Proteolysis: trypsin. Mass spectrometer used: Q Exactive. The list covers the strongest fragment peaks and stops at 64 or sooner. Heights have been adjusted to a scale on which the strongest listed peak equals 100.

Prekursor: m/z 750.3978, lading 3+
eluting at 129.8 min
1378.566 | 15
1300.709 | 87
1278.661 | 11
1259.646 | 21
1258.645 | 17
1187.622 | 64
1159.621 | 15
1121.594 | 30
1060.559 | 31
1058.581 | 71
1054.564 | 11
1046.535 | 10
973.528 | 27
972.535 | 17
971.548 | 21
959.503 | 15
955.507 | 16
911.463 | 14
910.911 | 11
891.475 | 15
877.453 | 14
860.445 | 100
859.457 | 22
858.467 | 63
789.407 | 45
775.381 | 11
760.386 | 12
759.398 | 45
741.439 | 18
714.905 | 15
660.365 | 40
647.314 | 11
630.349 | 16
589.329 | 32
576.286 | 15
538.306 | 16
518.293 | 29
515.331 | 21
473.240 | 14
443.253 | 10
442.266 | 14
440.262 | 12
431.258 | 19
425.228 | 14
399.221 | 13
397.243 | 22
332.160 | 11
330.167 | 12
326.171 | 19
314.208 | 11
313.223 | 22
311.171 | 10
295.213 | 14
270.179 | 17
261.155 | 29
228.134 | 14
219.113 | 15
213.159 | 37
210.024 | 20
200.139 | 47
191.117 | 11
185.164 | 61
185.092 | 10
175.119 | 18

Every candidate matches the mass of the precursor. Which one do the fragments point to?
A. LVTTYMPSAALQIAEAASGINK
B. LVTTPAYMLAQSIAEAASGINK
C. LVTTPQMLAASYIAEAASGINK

Candidate B, LVTTPAYMLAQSIAEAASGINK. In terms of matched b and y ions, the counts are 10 for A, 13 for B and 10 for C.

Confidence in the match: firm
Annotation: a2 (185.16), b2 (213.16), y2 (261.16), b3 (314.21), internal-PAY (332.16), b4-H2O (397.24), internal-VTTP (399.22), y4 (431.26), y5 (518.29), internal-PAYML (576.29), y6 (589.33), y7 (660.37), y8 (789.41), y9 (860.45), b8 (877.45), y10 (973.53), y11 (1060.56), b12-H2O (1258.65), y13 (1259.65)
Likely interfering peptide: AKLESLVEDLVQR [z=2] - y1 (175.12), b2 (200.14), b3 (313.22), b4 (442.27), y4 (515.33), y6 (759.40), y7 (858.47), y8 (971.55), y9 (1058.58), y10 (1187.62), y11 (1300.71)